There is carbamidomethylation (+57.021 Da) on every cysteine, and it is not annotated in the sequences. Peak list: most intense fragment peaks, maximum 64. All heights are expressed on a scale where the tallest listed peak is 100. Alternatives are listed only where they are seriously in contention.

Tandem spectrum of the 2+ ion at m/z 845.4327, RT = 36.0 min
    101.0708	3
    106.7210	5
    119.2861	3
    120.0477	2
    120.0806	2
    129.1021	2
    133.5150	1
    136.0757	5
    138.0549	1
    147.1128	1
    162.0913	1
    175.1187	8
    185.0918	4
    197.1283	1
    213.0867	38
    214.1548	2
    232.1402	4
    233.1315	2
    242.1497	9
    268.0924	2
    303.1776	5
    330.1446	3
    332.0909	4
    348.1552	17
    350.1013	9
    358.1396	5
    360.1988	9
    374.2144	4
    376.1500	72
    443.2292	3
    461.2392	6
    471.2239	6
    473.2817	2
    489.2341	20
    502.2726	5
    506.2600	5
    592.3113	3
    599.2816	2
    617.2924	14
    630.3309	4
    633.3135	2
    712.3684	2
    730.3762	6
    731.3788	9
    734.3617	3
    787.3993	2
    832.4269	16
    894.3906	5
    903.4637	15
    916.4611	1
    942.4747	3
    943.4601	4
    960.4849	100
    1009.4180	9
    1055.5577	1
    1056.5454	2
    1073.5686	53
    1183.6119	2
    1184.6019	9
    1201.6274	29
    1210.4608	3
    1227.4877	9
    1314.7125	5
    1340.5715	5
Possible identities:
  [Delta:H(2)C(2)]-EGYLQIGATTQQAQR - probable
Mods: an acetaldehyde adduct on the N-terminus
Theoretical neutral mass: 1688.8482 Da
Mass error: +1.6 ppm
Matched intensity: 83%
Measured neutral mass: 1688.851 Da
Order taken from the database: E1-G2
Fragment ions: 101.0708 is Imm-Q, 136.0757 is Imm-Y, 175.1187 is y1, 185.0918 is a2, 213.0867 is b2, 214.1548 is internal LQ-CO, 242.1497 is internal LQ, 303.1776 is y2, 348.1552 is a3, 358.1396 is b3-H2O, 374.2144 is y3, 376.1500 is b3, 443.2292 is y8-H2O²⁺, 461.2392 is a4, 471.2239 is b4-H2O, 489.2341 is b4, 502.2726 is y4, 592.3113 is y11-H2O²⁺, 599.2816 is b5-H2O, 617.2924 is b5, 630.3309 is y5, 712.3684 is b6-H2O, 730.3762 is b6, 731.3788 is y6, 787.3993 is b7, 832.4269 is y7, 903.4637 is y8, 943.4601 is y9-NH3, 960.4849 is y9, 1055.5577 is y10-H2O, 1056.5454 is y10-NH3, 1073.5686 is y10, 1183.6119 is y11-H2O, 1184.6019 is y11-NH3, 1201.6274 is y11, 1314.7125 is y12

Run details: Organism: Mus musculus. Conditions of this sample: material: blood plasma. The sample was digested using trypsin. For these spectra the fragmentation method was HCD.